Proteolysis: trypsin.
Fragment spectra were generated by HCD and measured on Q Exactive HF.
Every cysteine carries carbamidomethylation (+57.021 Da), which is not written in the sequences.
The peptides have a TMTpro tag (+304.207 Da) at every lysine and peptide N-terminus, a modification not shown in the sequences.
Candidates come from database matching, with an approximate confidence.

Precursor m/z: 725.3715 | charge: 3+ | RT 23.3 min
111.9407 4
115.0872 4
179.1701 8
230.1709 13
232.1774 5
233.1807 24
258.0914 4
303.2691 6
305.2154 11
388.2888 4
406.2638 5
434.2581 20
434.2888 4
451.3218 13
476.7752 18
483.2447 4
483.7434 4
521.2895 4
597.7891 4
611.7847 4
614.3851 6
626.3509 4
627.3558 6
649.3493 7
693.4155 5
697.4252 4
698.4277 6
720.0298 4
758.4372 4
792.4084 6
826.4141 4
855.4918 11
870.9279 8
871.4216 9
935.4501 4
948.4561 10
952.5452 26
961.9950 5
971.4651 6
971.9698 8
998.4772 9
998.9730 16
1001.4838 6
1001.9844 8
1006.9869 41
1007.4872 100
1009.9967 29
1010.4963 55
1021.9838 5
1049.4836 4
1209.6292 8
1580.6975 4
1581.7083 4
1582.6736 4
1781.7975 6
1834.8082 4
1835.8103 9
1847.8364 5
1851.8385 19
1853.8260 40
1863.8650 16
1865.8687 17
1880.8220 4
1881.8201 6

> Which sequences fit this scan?
ESQCRPCPPGSYK, probability 0.99

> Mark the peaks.
305.2154 [intact tag], 406.2638 [a1], 434.2581 [b1], 451.3218 [y1], 476.7752 [y6^2], 483.2447 [b5^2], 483.7434 [b5^2 isotope], 521.2895 [b2], 611.7847 [b7^2], 614.3851 [y2], 649.3493 [b3], 758.4372 [y4], 855.4918 [y5], 870.9279 [y12^2], 871.4216 [y12^2 isotope], 948.4561 [b5-17], 952.5452 [y6], 1209.6292 [y8]

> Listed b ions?
b1, b2, b3, b5 and b7.

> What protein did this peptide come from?
Ephrin type-B receptor 3 (EPHB3, P54753), residues 281 to 293.

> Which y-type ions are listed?
y1, y2, y4, y5, y6, y8 and y12.

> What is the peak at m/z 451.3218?
That peak, m/z 451.3218, is y1: the last residue (K), charge 1+.